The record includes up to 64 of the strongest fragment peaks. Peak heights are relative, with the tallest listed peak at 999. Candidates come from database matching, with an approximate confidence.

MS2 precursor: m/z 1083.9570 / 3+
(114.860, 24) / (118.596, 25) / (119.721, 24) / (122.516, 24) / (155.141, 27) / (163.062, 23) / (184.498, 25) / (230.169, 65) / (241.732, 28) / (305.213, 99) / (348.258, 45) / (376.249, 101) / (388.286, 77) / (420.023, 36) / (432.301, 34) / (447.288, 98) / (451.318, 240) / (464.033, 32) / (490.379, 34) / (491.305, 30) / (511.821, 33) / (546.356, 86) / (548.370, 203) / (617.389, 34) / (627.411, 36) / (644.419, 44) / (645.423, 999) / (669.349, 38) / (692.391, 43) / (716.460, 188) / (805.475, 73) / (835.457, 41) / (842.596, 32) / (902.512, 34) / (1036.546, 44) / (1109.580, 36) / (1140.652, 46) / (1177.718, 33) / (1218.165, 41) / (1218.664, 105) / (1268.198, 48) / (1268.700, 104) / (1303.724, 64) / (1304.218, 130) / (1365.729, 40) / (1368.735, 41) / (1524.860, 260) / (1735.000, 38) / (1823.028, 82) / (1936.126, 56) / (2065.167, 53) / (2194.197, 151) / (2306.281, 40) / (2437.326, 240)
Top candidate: (tmtpro)-AAVAW(diox)EAGK(tmtpro)PLSIEEIEVAPPK(tmtpro)
P(correct): 90%
Modified residues: a TMTpro tag on the N-terminus, dioxidation on W5, a TMTpro tag on K9 and a TMTpro tag on K22
Theoretical neutral mass: 3248.8478 Da
Precursor mass error: +0.4 ppm
Bonds covered: 13 of 21
Source protein: Alcohol dehydrogenase class-3 (Adh5, P28474)
Residues: 10-31
Protein's organism: Mus musculus
Measured neutral mass: 3248.849 Da
Residues whose order the peaks leave open: E6-K9, P10-L11, S12-I16
Fragment annotation: intact tag (305.213), a1 (348.258), b1 (376.249), b2 (447.288), y1 (451.318), b3 (546.356), y2 (548.370), b4 (617.389), y3-H2O (627.411), y3 (645.423), y4 (716.460), b5 (835.457), b12-H2O++ (902.512), b17++ (1218.165), b17++ M+1 (1218.664), b9 (1524.860), b11 (1735.000), b16 (2306.281)

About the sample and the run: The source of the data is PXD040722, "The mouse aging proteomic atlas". The sample was sourced from Mus musculus. The sample: strain: C57BL/6J; genotype: wild type; mixed in run: ages 6, 15, 24 and 30 months. Enzymatic digestion was performed using trypsin. Instrument = Orbitrap Fusion Lumos.